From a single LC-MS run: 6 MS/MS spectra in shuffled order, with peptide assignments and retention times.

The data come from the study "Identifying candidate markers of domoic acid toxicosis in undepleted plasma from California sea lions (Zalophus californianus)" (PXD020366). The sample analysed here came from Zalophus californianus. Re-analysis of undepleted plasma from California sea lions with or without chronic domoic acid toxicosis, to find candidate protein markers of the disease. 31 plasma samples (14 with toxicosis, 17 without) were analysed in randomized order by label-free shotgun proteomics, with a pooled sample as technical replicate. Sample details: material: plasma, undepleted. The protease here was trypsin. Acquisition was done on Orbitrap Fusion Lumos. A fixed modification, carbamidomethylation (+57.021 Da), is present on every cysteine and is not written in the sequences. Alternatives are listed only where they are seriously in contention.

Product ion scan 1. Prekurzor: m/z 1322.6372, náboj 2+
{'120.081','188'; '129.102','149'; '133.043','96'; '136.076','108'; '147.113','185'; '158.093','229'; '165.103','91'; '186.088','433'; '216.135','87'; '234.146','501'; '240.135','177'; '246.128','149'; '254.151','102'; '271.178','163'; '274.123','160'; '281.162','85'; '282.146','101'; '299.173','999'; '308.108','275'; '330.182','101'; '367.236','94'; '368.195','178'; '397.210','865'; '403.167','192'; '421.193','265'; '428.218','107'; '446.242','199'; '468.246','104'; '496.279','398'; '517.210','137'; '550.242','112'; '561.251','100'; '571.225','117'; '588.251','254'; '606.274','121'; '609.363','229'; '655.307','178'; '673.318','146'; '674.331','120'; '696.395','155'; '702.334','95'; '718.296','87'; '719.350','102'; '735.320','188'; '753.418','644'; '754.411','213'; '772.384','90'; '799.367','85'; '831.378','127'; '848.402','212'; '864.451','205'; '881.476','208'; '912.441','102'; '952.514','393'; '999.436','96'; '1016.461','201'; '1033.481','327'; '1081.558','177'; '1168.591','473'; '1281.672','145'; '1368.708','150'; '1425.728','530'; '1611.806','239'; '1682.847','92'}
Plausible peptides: {"NALFCLENAWGSISEAQGSLVYSK": "99%"}
Interpreted peaks:
{'120.081','188' (imm. F); '129.102','149' (y1-H2O+); '133.043','96' (imm. C(cam)); '136.076','108' (imm. Y); '147.113','185' (y1+); '158.093','229' (a2+); '165.103','91' (unknown); '186.088','433' (b2+); '216.135','87' (y2-H2O+); '234.146','501' (y2+); '240.135','177' (unknown); '246.128','149' (CL-CO internal); '254.151','102' (unknown); '271.178','163' (a3+); '274.123','160' (CL internal); '281.162','85' (b3-H2O+); '282.146','101' (b3-NH3+); '299.173','999' (b3+); '308.108','275' (FC internal); '330.182','101' (unknown); '367.236','94' (unknown); '368.195','178' (unknown); '397.210','865' (y3+); '403.167','192' (CLE internal); '421.193','265' (LFC internal); '428.218','107' (LENA internal); '446.242','199' (b4+); '468.246','104' (unknown); '496.279','398' (y4+); '517.210','137' (CLEN internal); '550.242','112' (unknown); '561.251','100' (unknown); '571.225','117' (unknown); '588.251','254' (unknown); '606.274','121' (b5+); '609.363','229' (y5+); '655.307','178' (unknown); '673.318','146' (unknown); '674.331','120' (unknown); '696.395','155' (y6+); '702.334','95' (b6-NH3+); '718.296','87' (unknown); '719.350','102' (unknown); '735.320','188' (unknown); '753.418','644' (y7+); '754.411','213' (unknown); '772.384','90' (unknown); '799.367','85' (unknown); '831.378','127' (b7-NH3+); '848.402','212' (b7+); '864.451','205' (y8-NH3+); '881.476','208' (y8+); '912.441','102' (unknown); '952.514','393' (y9+); '999.436','96' (unknown); '1016.461','201' (b9-NH3+); '1033.481','327' (b9+); '1081.558','177' (y10+); '1168.591','473' (y11+); '1281.672','145' (y12+); '1368.708','150' (y13+); '1425.728','530' (y14+); '1611.806','239' (y15+); '1682.847','92' (y16+)}
RT (min): 74.3

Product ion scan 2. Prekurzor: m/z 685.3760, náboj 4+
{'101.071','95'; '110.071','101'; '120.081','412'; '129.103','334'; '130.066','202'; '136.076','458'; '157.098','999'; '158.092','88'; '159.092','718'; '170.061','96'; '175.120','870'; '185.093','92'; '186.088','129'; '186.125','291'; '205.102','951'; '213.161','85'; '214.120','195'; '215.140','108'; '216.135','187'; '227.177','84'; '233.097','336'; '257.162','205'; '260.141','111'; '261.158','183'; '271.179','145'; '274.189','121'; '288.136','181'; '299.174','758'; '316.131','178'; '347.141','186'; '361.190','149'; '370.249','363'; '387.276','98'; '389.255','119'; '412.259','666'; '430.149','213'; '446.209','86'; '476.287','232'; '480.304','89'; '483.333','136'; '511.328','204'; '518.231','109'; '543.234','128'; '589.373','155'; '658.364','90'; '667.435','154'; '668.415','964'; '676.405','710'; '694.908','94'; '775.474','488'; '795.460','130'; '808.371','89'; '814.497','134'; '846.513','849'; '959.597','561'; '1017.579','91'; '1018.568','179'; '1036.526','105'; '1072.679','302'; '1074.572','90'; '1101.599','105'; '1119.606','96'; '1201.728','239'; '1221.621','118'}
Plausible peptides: {"TMNVFLKDSITTWEILAVSLSKNK": "99%"}
Interpreted peaks:
{'101.071','95' (unknown); '110.071','101' (unknown); '120.081','412' (imm. F); '129.103','334' (y1-H2O+); '130.066','202' (unknown); '136.076','458' (unknown); '157.098','999' (unknown); '158.092','88' (unknown); '159.092','718' (imm. W); '170.061','96' (unknown); '175.120','870' (unknown); '185.093','92' (unknown); '186.088','129' (unknown); '186.125','291' (unknown); '205.102','951' (a2+); '213.161','85' (unknown); '214.120','195' (unknown); '215.140','108' (unknown); '216.135','187' (unknown); '227.177','84' (unknown); '233.097','336' (b2+); '257.162','205' (unknown); '260.141','111' (unknown); '261.158','183' (y2+); '271.179','145' (unknown); '274.189','121' (unknown); '288.136','181' (unknown); '299.174','758' (unknown); '316.131','178' (unknown); '347.141','186' (b3+); '361.190','149' (NVF internal); '370.249','363' (unknown); '387.276','98' (unknown); '389.255','119' (y3+); '412.259','666' (unknown); '430.149','213' (unknown); '446.209','86' (b4+); '476.287','232' (y4+); '480.304','89' (y9++); '483.333','136' (unknown); '511.328','204' (unknown); '518.231','109' (TTWE internal); '543.234','128' (unknown); '589.373','155' (y5+); '658.364','90' (unknown); '667.435','154' (unknown); '668.415','964' (unknown); '676.405','710' (y6+); '694.908','94' (unknown); '775.474','488' (y7+); '795.460','130' (y14++); '808.371','89' (unknown); '814.497','134' (unknown); '846.513','849' (y8+); '959.597','561' (y9+); '1017.579','91' (unknown); '1018.568','179' (unknown); '1036.526','105' (b9+); '1072.679','302' (y10+); '1074.572','90' (unknown); '1101.599','105' (unknown); '1119.606','96' (unknown); '1201.728','239' (y11+); '1221.621','118' (unknown)}
RT (min): 75.3

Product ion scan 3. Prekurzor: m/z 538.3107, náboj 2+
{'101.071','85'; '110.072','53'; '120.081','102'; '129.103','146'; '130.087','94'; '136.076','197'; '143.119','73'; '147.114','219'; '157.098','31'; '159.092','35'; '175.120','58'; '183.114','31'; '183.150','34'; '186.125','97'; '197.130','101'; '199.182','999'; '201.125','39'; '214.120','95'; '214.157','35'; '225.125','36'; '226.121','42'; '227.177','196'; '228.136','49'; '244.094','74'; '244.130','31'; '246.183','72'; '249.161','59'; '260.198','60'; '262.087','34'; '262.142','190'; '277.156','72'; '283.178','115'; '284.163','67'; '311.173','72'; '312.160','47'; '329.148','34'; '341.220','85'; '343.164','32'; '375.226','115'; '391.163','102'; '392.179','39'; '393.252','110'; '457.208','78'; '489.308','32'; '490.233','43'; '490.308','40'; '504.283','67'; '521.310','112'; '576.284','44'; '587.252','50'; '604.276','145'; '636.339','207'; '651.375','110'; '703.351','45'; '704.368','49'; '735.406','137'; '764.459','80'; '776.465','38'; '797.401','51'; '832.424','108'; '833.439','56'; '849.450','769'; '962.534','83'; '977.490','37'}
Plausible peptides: {"LINVDQFVK": "99%"}
Interpreted peaks:
{'101.071','85' (imm. Q); '110.072','53' (unknown); '120.081','102' (imm. F); '129.103','146' (y1-H2O+); '130.087','94' (y1-NH3+); '136.076','197' (unknown); '143.119','73' (unknown); '147.114','219' (y1+); '157.098','31' (unknown); '159.092','35' (unknown); '175.120','58' (unknown); '183.114','31' (unknown); '183.150','34' (unknown); '186.125','97' (NV-CO internal); '197.130','101' (unknown); '199.182','999' (a2+); '201.125','39' (unknown); '214.120','95' (NV internal); '214.157','35' (unknown); '225.125','36' (unknown); '226.121','42' (unknown); '227.177','196' (b2+); '228.136','49' (IN internal); '244.094','74' (DQ internal); '244.130','31' (unknown); '246.183','72' (y2+); '249.161','59' (unknown); '260.198','60' (unknown); '262.087','34' (unknown); '262.142','190' (unknown); '277.156','72' (unknown); '283.178','115' (unknown); '284.163','67' (unknown); '311.173','72' (unknown); '312.160','47' (unknown); '329.148','34' (NVD internal); '341.220','85' (b3+); '343.164','32' (VDQ internal); '375.226','115' (unknown); '391.163','102' (DQF internal); '392.179','39' (unknown); '393.252','110' (y3+); '457.208','78' (NVDQ internal); '489.308','32' (unknown); '490.233','43' (VDQF internal); '490.308','40' (unknown); '504.283','67' (y4-NH3+); '521.310','112' (y4+); '576.284','44' (unknown); '587.252','50' (unknown); '604.276','145' (unknown); '636.339','207' (y5+); '651.375','110' (unknown); '703.351','45' (unknown); '704.368','49' (unknown); '735.406','137' (y6+); '764.459','80' (unknown); '776.465','38' (unknown); '797.401','51' (unknown); '832.424','108' (y7-NH3+); '833.439','56' (unknown); '849.450','769' (y7+); '962.534','83' (y8+); '977.490','37' (unknown)}
RT (min): 56.5

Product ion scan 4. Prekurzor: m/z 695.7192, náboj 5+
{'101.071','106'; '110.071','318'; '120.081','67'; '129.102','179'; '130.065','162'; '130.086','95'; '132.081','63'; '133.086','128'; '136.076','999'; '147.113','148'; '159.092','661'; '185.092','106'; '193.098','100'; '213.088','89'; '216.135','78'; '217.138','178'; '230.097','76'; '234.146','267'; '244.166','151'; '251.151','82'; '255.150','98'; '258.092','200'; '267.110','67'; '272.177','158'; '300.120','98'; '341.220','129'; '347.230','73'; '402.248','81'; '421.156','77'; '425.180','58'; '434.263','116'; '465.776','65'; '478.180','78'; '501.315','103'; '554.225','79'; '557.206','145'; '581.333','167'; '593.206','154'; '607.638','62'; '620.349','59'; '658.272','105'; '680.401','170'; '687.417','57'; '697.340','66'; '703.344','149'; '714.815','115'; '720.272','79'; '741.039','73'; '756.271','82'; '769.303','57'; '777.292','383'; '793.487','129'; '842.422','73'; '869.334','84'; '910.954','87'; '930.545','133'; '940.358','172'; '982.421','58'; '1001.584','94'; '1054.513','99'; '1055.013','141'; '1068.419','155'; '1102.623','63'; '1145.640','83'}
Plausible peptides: {"DPSPCYGYQWLSAEHEEADHTAHLVFSLSK": "99%"}
Interpreted peaks:
{'101.071','106' (imm. Q); '110.071','318' (imm. H); '120.081','67' (imm. F); '129.102','179' (y1-H2O+); '130.065','162' (unknown); '130.086','95' (y1-NH3+); '132.081','63' (unknown); '133.086','128' (unknown); '136.076','999' (imm. Y); '147.113','148' (y1+); '159.092','661' (imm. W); '185.092','106' (a2+); '193.098','100' (unknown); '213.088','89' (b2+); '216.135','78' (y2-H2O+); '217.138','178' (unknown); '230.097','76' (PC-CO internal); '234.146','267' (y2+); '244.166','151' (unknown); '251.151','82' (HL internal); '255.150','98' (unknown); '258.092','200' (PC internal); '267.110','67' (EH internal); '272.177','158' (unknown); '300.120','98' (b3+); '341.220','129' (unknown); '347.230','73' (y3+); '402.248','81' (unknown); '421.156','77' (PCY internal); '425.180','58' (SAEH internal); '434.263','116' (y4+); '465.776','65' (y8++); '478.180','78' (PCYG internal); '501.315','103' (unknown); '554.225','79' (unknown); '557.206','145' (b5+); '581.333','167' (y5+); '593.206','154' (unknown); '607.638','62' (y16+++); '620.349','59' (y11++); '658.272','105' (unknown); '680.401','170' (y6+); '687.417','57' (unknown); '697.340','66' (unknown); '703.344','149' (y19+++); '714.815','115' (unknown); '720.272','79' (b6+); '741.039','73' (y20+++); '756.271','82' (unknown); '769.303','57' (PCYGYQ internal); '777.292','383' (b7+); '793.487','129' (y7+); '842.422','73' (y15++); '869.334','84' (unknown); '910.954','87' (y16++); '930.545','133' (y8+); '940.358','172' (b8+); '982.421','58' (unknown); '1001.584','94' (y9+); '1054.513','99' (y19++); '1055.013','141' (y19++ iso1); '1068.419','155' (b9+); '1102.623','63' (y10+); '1145.640','83' (unknown)}
RT (min): 69.0

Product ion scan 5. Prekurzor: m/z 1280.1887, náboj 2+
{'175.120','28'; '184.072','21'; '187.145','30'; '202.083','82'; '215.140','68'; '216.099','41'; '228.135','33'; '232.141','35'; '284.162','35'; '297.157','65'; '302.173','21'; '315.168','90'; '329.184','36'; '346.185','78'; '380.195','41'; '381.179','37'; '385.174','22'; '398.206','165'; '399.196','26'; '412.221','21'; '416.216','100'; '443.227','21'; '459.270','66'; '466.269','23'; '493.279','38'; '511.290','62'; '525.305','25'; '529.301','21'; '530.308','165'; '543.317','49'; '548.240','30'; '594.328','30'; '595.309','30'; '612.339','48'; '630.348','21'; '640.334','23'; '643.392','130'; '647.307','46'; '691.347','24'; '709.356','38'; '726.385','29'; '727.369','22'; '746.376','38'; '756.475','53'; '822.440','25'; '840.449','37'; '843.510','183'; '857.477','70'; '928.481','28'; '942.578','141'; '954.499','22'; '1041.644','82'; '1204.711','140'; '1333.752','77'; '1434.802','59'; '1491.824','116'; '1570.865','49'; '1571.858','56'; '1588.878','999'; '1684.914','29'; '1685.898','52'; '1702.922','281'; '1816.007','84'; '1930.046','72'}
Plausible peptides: {"NSITLTNLNPGTEYVVSIIALNGR": "99%"}
Interpreted peaks:
{'175.120','28' (y1+); '184.072','21' (b2-H2O+); '187.145','30' (IT-CO internal); '202.083','82' (b2+); '215.140','68' (IT internal); '216.099','41' (TN internal); '228.135','33' (NL internal); '232.141','35' (y2+); '284.162','35' (SIT-H2O internal); '297.157','65' (b3-H2O+); '302.173','21' (SIT internal); '315.168','90' (b3+); '329.184','36' (LTN internal); '346.185','78' (y3+); '380.195','41' (unknown); '381.179','37' (unknown); '385.174','22' (PGTE internal); '398.206','165' (b4-H2O+); '399.196','26' (unknown); '412.221','21' (unknown); '416.216','100' (b4+); '443.227','21' (TNLN internal); '459.270','66' (y4+); '466.269','23' (unknown); '493.279','38' (unknown); '511.290','62' (b5-H2O+); '525.305','25' (unknown); '529.301','21' (b5+); '530.308','165' (y5+); '543.317','49' (unknown); '548.240','30' (PGTEY internal); '594.328','30' (unknown); '595.309','30' (unknown); '612.339','48' (b6-H2O+); '630.348','21' (b6+); '640.334','23' (unknown); '643.392','130' (y6+); '647.307','46' (PGTEYV internal); '691.347','24' (unknown); '709.356','38' (unknown); '726.385','29' (b7-H2O+); '727.369','22' (b7-NH3+); '746.376','38' (unknown); '756.475','53' (y7+); '822.440','25' (unknown); '840.449','37' (b8-NH3+); '843.510','183' (y8+); '857.477','70' (b8+); '928.481','28' (unknown); '942.578','141' (y9+); '954.499','22' (b9-NH3+); '1041.644','82' (y10+); '1204.711','140' (y11+); '1333.752','77' (y12+); '1434.802','59' (y13+); '1491.824','116' (y14+); '1570.865','49' (y15-H2O+); '1571.858','56' (y15-NH3+); '1588.878','999' (y15+); '1684.914','29' (y16-H2O+); '1685.898','52' (y16-NH3+); '1702.922','281' (y16+); '1816.007','84' (y17+); '1930.046','72' (y18+)}
RT (min): 74.7

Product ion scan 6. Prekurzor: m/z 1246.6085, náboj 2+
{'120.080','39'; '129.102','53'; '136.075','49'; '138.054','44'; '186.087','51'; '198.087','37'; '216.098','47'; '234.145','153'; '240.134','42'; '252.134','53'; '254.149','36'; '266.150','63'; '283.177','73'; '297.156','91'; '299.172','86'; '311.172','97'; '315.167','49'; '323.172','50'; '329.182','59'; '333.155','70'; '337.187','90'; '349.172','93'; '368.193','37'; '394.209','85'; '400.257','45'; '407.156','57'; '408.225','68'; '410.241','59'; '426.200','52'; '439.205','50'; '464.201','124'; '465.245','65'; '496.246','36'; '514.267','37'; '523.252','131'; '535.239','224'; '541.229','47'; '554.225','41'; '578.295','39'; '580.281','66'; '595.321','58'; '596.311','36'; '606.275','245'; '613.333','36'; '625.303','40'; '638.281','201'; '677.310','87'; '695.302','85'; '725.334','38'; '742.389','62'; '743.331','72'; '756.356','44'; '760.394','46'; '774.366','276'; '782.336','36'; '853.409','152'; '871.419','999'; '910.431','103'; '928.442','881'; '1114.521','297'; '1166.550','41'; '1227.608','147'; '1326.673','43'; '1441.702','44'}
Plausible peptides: {"VGGTLGQFYQDVLWGPPAAADDSK": "99%"}
Interpreted peaks:
{'120.080','39' (imm. F); '129.102','53' (a2+); '136.075','49' (imm. Y); '138.054','44' (unknown); '186.087','51' (GQ internal); '198.087','37' (GGT-H2O internal); '216.098','47' (GGT internal); '234.145','153' (y2+); '240.134','42' (PAA internal); '252.134','53' (GPP internal); '254.149','36' (unknown); '266.150','63' (PPA internal); '283.177','73' (unknown); '297.156','91' (b4-H2O+); '299.172','86' (LGQ internal); '311.172','97' (PAAA internal); '315.167','49' (b4+); '323.172','50' (GPPA internal); '329.182','59' (GGTL internal); '333.155','70' (GQF internal); '337.187','90' (PPAA internal); '349.172','93' (y3+); '368.193','37' (unknown); '394.209','85' (unknown); '400.257','45' (unknown); '407.156','57' (YQD internal); '408.225','68' (PPAAA internal); '410.241','59' (b5-H2O+); '426.200','52' (PAAAD internal); '439.205','50' (unknown); '464.201','124' (y4+); '465.245','65' (unknown); '496.246','36' (unknown); '514.267','37' (DVLW internal); '523.252','131' (PPAAAD internal); '535.239','224' (y5+); '541.229','47' (PAAADD internal); '554.225','41' (FYQD internal); '578.295','39' (unknown); '580.281','66' (unknown); '595.321','58' (b7-H2O+); '596.311','36' (b7-NH3+); '606.275','245' (y6+); '613.333','36' (b7+); '625.303','40' (unknown); '638.281','201' (unknown); '677.310','87' (y7+); '695.302','85' (unknown); '725.334','38' (unknown); '742.389','62' (b8-H2O+); '743.331','72' (unknown); '756.356','44' (y8-H2O+); '760.394','46' (b8+); '774.366','276' (y8+); '782.336','36' (unknown); '853.409','152' (y9-H2O+); '871.419','999' (y9+); '910.431','103' (y10-H2O+); '928.442','881' (y10+); '1114.521','297' (y11+); '1166.550','41' (b11+); '1227.608','147' (y12+); '1326.673','43' (y13+); '1441.702','44' (y14+)}
RT (min): 72.7